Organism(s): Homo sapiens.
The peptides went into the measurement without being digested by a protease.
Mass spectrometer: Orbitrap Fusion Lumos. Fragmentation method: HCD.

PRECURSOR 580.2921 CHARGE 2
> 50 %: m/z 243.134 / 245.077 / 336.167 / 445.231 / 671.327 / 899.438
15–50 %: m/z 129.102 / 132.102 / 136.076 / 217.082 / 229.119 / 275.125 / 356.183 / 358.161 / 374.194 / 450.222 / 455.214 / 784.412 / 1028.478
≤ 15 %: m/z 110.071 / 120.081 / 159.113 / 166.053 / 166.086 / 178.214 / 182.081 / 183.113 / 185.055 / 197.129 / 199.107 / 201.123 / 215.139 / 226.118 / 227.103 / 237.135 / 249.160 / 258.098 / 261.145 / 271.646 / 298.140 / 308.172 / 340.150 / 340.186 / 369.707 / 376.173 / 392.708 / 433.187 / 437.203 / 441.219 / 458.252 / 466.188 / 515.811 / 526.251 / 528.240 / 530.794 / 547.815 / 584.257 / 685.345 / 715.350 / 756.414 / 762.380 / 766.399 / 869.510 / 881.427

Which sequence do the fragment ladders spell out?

In neutral form, the 2+ precursor at m/z 580.2921 has a mass of 1158.570 Da.

Start at 19.018 (water plus a proton) and follow the y series from the C-terminus:
y1 132.102: +113.084 = L/I
y2 261.145: +129.043 = E
y3 376.173: +115.028 = D
y 715.350: +339.177 = a gap, left open
Last y ion to whole peptide (MH+): 444.23 = a gap, left open

Beginning at a proton (1.007), read the b ions from the N-terminus:
b2 275.125: +274.118 = a gap consistent with H + H
b3 374.194: +99.069 = V
b4 445.231: +71.037 = A
b6 671.327: +226.096 = possibly E + P
b7 784.412: +113.085 = L/I
b8 899.438: +115.026 = D
b9 1028.478: +129.040 = E
MH+ less water exceeds the last b ion by 113.09, corresponding to L/I

These singly charged ions give only part of the sequence: <gap 274.118>VA<gap 226.096>LDEL. Read L as L or I.

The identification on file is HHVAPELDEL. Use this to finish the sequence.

HH weighs 274.118, for the gap of 274.118.
PE weighs 226.095, for the gap of 226.096.
The peptide's calculated mass is 1158.567 Da.

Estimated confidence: 99%
Peak annotations:
  110.071 immonium H
  132.102 y1
  199.107 internal-PE-CO
  201.123 internal-LD-CO
  217.082 internal-DE-CO
  227.103 internal-PE
  229.119 internal-LD
  237.135 internal-HV
  243.134 y2-H2O
  245.077 internal-DE
  261.145 y2
  271.646 b5^2
  275.125 b2
  298.140 internal-APE
  308.172 internal-HVA
  336.167 b6^2
  340.186 internal-PEL
  356.183 b3-H2O
  358.161 y3-H2O
  374.194 b3
  376.173 y3
  392.708 b7^2
  441.219 b8-H2O^2
  445.231 b4
  450.222 b8^2
  455.214 internal-PELD
  584.257 internal-PELDE
  671.327 b6
  715.350 y6
  756.414 a7
  766.399 b7-H2O
  784.412 b7
  881.427 b8-H2O
  899.438 b8
  1028.478 b9